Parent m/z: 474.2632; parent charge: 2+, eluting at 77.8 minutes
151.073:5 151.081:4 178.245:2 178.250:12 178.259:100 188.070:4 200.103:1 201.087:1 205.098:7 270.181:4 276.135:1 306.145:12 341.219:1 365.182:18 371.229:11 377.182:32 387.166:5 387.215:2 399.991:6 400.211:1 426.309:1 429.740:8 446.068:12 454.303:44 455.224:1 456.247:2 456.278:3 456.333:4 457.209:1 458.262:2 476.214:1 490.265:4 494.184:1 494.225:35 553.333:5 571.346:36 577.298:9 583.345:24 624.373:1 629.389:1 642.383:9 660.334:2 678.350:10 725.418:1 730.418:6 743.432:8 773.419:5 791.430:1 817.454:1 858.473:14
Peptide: GVITSLATW
Confidence: secure
Elemental formula: C44H70N10O13
Theoretical neutral mass: 946.5124 Da
Error: -0.6 ppm
Bond coverage: 7 of 8
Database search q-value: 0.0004
Organism: Homo sapiens
Interpreted peaks: [(205.098, "y(1)"), (270.181, "b(3)"), (306.145, "y(2)"), (371.229, "b(4)"), (377.182, "y(3)"), (458.262, "b(5)"), (490.265, "y(4)"), (553.333, "b(6)-H2O"), (571.346, "b(6)"), (577.298, "y(5)"), (624.373, "b(7)-H2O"), (642.383, "b(7)"), (660.334, "y(6)-H2O"), (678.350, "y(6)"), (725.418, "b(8)-H2O"), (743.432, "b(8)"), (773.419, "y(7)-H2O"), (791.430, "y(7)")]

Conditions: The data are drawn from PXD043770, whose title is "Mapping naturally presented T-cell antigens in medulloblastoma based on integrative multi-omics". organism=Homo sapiens. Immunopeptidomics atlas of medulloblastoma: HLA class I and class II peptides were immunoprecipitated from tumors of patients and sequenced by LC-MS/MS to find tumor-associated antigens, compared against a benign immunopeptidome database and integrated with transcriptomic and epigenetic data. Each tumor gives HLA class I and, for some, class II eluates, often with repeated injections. The sample: material: brain tumor tissue; clinical group: medulloblastoma; extract: HLA class I immunoprecipitation (W6/32). Take into account that no protease digestion was applied to these peptides. These are CID spectra acquired on Orbitrap Fusion Lumos.